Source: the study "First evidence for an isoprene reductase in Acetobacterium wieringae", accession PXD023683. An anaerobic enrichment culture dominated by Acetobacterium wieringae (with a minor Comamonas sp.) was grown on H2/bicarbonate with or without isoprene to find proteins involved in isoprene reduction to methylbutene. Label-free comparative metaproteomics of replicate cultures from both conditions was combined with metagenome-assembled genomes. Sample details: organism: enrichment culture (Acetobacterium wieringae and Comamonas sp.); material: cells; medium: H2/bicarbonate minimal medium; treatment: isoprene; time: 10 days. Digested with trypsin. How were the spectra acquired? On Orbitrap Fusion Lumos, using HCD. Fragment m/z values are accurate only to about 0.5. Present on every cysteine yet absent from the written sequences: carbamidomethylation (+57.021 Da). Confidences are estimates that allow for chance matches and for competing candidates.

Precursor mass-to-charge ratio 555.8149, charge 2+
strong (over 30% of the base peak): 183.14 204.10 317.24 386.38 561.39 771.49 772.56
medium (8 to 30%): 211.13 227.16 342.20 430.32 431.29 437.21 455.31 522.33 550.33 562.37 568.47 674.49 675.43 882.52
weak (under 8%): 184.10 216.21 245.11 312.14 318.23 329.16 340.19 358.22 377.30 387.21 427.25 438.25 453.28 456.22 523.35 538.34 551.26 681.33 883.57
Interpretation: (pyro)-QVEPIMILGK (99%)
Molecular formula: C51H87N11O14S; Error: -0.2 ppm; Bonds covered: 7 of 9; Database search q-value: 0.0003; Precursor neutral mass: 1109.615 Da; Order not fixed by the main ion series: Q1-V2, G9-K10
Interpreted peaks: 183.14 a2 | 204.10 y2 | 211.13 b2 | 312.14 a3 | 317.24 y3 | 340.19 b3 | 386.38 y7^2 | 430.32 y4 | 431.29 y4 isotope | 437.21 b4 | 438.25 b4 isotope | 522.33 a5 | 550.33 b5 | 551.26 b5 isotope | 561.39 y5 | 562.37 y5 isotope | 674.49 y6 | 675.43 y6 isotope | 681.33 b6 | 771.49 y7 | 772.56 y7 isotope | 882.52 y8-H2O